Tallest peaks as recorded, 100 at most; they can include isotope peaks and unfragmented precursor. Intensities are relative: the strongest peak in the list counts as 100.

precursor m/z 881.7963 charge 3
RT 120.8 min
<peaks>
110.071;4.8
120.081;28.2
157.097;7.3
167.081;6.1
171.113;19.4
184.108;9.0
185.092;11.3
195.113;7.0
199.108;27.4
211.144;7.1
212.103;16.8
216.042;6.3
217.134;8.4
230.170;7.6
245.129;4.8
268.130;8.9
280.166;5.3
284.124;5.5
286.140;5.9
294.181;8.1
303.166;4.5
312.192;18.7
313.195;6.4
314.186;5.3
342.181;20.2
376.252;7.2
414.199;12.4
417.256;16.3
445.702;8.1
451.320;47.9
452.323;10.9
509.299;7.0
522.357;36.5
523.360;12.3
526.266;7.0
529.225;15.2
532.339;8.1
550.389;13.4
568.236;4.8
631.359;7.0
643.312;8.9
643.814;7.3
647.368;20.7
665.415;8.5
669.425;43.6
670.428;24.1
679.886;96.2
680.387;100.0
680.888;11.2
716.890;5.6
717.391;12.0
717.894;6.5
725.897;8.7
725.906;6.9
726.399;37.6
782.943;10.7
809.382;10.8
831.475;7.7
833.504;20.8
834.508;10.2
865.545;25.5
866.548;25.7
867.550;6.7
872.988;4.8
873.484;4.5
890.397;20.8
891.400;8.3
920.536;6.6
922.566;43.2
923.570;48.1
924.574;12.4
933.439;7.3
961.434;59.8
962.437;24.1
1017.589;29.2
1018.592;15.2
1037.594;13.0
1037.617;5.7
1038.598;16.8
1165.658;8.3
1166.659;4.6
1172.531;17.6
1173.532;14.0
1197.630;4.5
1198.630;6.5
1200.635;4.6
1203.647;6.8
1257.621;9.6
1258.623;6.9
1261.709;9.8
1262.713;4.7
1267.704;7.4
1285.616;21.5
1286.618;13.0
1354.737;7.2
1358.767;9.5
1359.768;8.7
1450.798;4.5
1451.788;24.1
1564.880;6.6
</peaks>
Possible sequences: {"(+304.21)-AGVDY(+79.97)APNLPPFPSPADVK(+304.21)": "confident, 99%"}
Modified residues: a TMTpro tag on the N-terminus, phosphorylation on Y5 and a TMTpro tag on K19
Calculated mass: 2642.3643 Da
Intensity explained: 49%
Source protein: Tensin-3 (TNS3, Q68CZ2)
Protein positions: 798-816
Precursor neutral mass: 2642.367 Da
Order not shown by the fragments: G2-V3, P7-N8, P11-F12, P15-A16
Ions assigned:
451.320 y1
550.389 y2
665.415 y3
833.504 y5
417.256 y5++
920.536 y6
1017.589 y7
509.299 y7++
1261.709 y9
631.359 y9++
1358.767 y10
679.886 y10++
376.252 b1
532.339 b3
647.368 b4
890.397 b5
961.434 b6
1172.531 b8
1285.616 b9
933.439 a6
1257.621 a9
284.124 internal PAD
286.140 internal ADV
342.181 internal PPF
526.266 internal PPFPS
120.081 immonium F
216.042 immonium Y(ph)
452.323 y1 isotope
680.387 y10++ isotope
680.888 y10++ 2nd isotope
834.508 y5 isotope
891.400 b5 isotope
962.437 b6 isotope
1018.592 y7 isotope
1173.532 b8 isotope
1258.623 a9 isotope
1262.713 y9 isotope
1286.618 b9 isotope
1359.768 y10 isotope

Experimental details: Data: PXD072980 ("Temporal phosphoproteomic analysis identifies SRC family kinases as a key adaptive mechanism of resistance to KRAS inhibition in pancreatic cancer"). The analysed material came from Homo sapiens. Recorded for this sample: material: pancreatic cancer cells. The proteins underwent trypsin digestion. Precursors were fragmented using HCD; instrument: Orbitrap Exploris 480.